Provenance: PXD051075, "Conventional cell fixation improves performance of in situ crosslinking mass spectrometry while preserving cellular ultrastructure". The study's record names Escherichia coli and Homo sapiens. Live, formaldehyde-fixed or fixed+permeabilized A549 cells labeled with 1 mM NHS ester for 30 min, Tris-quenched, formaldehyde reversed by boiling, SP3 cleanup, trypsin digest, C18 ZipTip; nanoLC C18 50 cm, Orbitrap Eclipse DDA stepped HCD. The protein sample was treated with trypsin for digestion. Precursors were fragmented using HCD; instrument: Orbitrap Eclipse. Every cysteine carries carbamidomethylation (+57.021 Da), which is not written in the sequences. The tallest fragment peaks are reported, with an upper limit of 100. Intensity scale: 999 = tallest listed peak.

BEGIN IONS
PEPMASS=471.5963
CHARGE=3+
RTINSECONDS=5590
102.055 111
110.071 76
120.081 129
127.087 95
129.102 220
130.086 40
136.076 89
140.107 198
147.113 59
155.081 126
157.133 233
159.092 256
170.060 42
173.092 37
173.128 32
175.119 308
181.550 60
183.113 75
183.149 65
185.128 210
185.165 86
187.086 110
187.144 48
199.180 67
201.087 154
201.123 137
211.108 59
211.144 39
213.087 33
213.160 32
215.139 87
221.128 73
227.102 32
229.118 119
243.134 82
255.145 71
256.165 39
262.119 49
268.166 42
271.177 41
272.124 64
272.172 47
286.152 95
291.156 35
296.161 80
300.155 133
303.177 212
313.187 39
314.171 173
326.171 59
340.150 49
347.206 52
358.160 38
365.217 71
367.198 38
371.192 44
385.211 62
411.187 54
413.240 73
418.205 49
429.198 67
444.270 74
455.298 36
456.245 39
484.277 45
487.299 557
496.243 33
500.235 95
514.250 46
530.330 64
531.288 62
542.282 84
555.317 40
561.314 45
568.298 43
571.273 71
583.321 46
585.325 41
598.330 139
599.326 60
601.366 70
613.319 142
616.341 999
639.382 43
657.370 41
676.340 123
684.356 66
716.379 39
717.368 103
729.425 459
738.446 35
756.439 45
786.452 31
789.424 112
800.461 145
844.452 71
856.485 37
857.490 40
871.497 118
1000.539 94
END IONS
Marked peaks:
m/z 102.055: imm(E)
m/z 157.133: a2
m/z 173.092: internal-AE-28
m/z 175.119: y1
m/z 185.128: b2
m/z 201.087: internal-AE
m/z 201.123: internal-EV-28
m/z 211.108: internal-EV-18
m/z 215.139: internal-LE-28
m/z 229.118: internal-EV
m/z 243.134: internal-LE
m/z 256.165: internal-AAL
m/z 272.124: internal-EAA
m/z 286.152: y2-17
m/z 296.161: b3-18
m/z 300.155: internal-AEV
m/z 303.177: y2
m/z 313.187: internal-K[+56.0262]Q
m/z 314.171: b3
m/z 340.150: internal-EVE-18
m/z 358.160: internal-EVE
m/z 365.217: y5^2
m/z 371.192: internal-VEAA
m/z 413.240: b4
m/z 429.198: internal-AEVE
m/z 487.299: y3
m/z 542.282: b5
m/z 555.317: internal-LEK[+56.0262]Q
m/z 585.325: a6
m/z 598.330: y4-18
m/z 613.319: b6
m/z 616.341: y4
m/z 684.356: b7
m/z 729.425: y5
m/z 800.461: y6
m/z 871.497: y7
m/z 1000.539: y8
Candidate sequences:
1. LAEVEAALEK[+56.0262]QR (prob. 90%)
PTMs: propionylation on K10
Formula: C61H105N17O21
Precursor mass error: -0.0 ppm
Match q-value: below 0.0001
Source protein: Plectin (PLEC, Q15149)
Position in protein: 1499-1510
Protein's organism: Homo sapiens
Precursor neutral mass: 1411.767 Da
Order not shown by the fragments: L1-A2